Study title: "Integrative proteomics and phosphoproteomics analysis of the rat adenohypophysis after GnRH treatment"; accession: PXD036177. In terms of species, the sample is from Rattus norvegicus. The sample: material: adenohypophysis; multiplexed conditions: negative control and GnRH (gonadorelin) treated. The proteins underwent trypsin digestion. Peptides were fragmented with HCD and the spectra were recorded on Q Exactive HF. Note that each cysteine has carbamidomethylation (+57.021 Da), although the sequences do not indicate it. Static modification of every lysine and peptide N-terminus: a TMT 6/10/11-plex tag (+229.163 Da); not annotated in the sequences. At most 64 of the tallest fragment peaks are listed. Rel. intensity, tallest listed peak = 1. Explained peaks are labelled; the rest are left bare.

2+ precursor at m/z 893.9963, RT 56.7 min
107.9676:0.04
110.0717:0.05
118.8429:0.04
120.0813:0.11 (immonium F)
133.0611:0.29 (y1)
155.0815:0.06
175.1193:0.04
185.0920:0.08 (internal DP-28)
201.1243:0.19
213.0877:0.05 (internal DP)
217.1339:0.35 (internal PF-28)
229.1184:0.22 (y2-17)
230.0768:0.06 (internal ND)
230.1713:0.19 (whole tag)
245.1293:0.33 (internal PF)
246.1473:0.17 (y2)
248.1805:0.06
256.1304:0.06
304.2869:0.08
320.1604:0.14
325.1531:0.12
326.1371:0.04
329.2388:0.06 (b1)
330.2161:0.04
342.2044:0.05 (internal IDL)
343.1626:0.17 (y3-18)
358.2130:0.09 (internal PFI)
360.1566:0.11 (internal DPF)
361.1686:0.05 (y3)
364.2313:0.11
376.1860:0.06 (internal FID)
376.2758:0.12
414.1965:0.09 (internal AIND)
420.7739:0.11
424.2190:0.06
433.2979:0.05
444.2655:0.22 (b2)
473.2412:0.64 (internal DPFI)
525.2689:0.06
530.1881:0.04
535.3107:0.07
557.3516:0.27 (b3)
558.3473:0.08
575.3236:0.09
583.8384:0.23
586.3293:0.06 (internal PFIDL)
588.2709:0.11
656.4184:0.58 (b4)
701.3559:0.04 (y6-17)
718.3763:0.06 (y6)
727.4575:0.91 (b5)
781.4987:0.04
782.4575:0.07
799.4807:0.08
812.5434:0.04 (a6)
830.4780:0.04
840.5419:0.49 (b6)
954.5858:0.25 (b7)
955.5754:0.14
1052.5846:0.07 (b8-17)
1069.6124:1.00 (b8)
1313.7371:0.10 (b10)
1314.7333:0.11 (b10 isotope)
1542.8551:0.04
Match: VDIVAINDPFIDLN
ID confidence: 0.99
Theoretical neutral mass: 1785.9716 Da; Precursor mass error: +3.6 ppm; Cleavages seen: 12 of 13; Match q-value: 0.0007; Precursor neutral mass: 1785.978 Da; Specificity: one end was not made by the enzyme